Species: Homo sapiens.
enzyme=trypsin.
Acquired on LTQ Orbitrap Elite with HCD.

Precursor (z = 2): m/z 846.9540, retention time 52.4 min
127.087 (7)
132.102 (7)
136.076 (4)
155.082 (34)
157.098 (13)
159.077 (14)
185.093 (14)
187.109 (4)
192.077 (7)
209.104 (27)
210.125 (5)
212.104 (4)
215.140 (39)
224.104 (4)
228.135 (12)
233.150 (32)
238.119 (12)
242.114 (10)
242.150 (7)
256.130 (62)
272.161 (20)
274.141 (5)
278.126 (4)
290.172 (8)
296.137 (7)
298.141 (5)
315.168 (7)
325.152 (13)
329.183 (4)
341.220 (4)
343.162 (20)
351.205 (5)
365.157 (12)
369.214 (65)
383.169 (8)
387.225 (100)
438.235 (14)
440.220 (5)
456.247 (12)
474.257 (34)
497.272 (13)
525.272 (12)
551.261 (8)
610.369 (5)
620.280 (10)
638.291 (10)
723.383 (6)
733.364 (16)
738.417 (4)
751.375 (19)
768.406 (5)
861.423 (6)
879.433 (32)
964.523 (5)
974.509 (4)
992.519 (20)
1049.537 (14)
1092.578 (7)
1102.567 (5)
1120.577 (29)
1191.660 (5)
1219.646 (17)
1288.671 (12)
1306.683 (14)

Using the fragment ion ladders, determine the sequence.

Converting the precursor at m/z 846.9540 (2+) to neutral mass gives 1691.893 Da.

y fragments, read from the C-terminus, starting with one water and one proton (19.018):
y1 132.102: +113.084 = L/I
y2 233.150: +101.048 = T
y3 290.172: +57.022 = G
y4 387.225: +97.053 = P
y5 474.257: +87.032 = S
MH+ - last y ion: 1218.64 = a gap that this step does not resolve

The b ladder begins at 1.007 (a proton) and is read from the N-terminus:
b2 209.104: +208.097 = a gap that fits A + H (order open)
b3 296.137: +87.033 = S
b4 383.169: +87.032 = S
b6 551.261: +168.092 = a gap that fits A + P (order open)
b7 638.291: +87.030 = S
b8 751.375: +113.084 = L/I
b9 879.433: +128.058 = Q
b10 992.519: +113.086 = L/I
b11 1049.537: +57.018 = G
b12 1120.577: +71.040 = A
b13 1219.646: +99.069 = V
b14 1306.683: +87.037 = S

Reading, N- to C-terminus: <208.097>SS<168.092>SLQLGAVSPGTL (unresolved stretches are given as masses). L is written for L/I.

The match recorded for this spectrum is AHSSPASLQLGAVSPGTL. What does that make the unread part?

208.097 = AH (calculated 208.096)
168.092 = PA (calculated 168.090)
The peptide's calculated mass is 1691.884 Da.

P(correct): 99%
Matched peaks:
127.087,int. PG-CO
132.102,y1
155.082,int. PG
157.098,int. SP-CO
159.077,int. AS
185.093,int. SP
187.109,int. VS
209.104,b2
215.140,y2-H2O
224.104,int. SPG-H2O
228.135,int. GAV
233.150,y2
238.119,int. SPA-H2O
242.114,int. SPG
242.150,int. LQ
256.130,int. SPA
272.161,y3-H2O
278.126,b3-H2O
290.172,y3
296.137,b3
315.168,int. GAVS
329.183,int. SLQ
341.220,int. LGAV
343.162,int. SSPA
365.157,b4-H2O
369.214,y4-H2O
383.169,b4
387.225,y4
440.220,b9²⁺
456.247,y5-H2O
474.257,y5
497.272,int. PASLQ
525.272,b11²⁺
551.261,b6
620.280,b7-H2O
638.291,b7
723.383,a8
733.364,b8-H2O
751.375,b8
861.423,b9-H2O
879.433,b9
964.523,a10
974.509,b10-H2O
992.519,b10
1049.537,b11
1092.578,a12
1102.567,b12-H2O
1120.577,b12
1219.646,b13
1288.671,b14-H2O
1306.683,b14